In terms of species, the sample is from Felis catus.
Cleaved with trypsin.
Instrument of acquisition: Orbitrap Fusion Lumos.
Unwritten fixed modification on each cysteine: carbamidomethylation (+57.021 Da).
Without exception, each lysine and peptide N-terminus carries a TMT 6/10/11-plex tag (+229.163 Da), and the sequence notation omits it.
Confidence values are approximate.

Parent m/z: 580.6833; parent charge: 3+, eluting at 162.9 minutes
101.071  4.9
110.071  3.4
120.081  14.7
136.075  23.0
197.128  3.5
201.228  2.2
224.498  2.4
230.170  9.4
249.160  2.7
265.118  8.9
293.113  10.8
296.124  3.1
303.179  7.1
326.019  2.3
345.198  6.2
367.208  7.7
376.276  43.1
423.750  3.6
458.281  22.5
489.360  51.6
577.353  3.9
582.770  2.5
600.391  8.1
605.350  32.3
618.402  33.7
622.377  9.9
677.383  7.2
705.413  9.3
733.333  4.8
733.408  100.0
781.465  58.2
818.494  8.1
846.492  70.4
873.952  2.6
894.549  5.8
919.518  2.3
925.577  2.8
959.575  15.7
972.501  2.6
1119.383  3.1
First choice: DLFQLIYELK, confident
Formula: C78[13C]8H136N14[15N]2O21
Calculated monoisotopic mass: 1739.0275 Da
Error: +0.3 ppm
Matched intensity: 88%
Backbone bonds with an ion: 9 of 9
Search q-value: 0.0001
Source protein: PID domain-containing protein (DAB1, A0ABI8A7A5)
Position in protein: 156-165
Organism: Felis catus
Neutral mass: 1739.028 Da
Peak assignments: [(101.071, "Imm-Q"), (120.081, "Imm-F"), (136.075, "Imm-Y"), (230.170, "intact tag"), (265.118, "internal YE-CO"), (293.113, "internal YE"), (345.198, "b1"), (376.276, "y1"), (458.281, "b2"), (489.360, "y2"), (577.353, "a3"), (600.391, "y3-H2O"), (605.350, "b3"), (618.402, "y3"), (705.413, "a4"), (733.408, "b4"), (781.465, "y4"), (818.494, "a5"), (846.492, "b5"), (894.549, "y5"), (959.575, "b6")]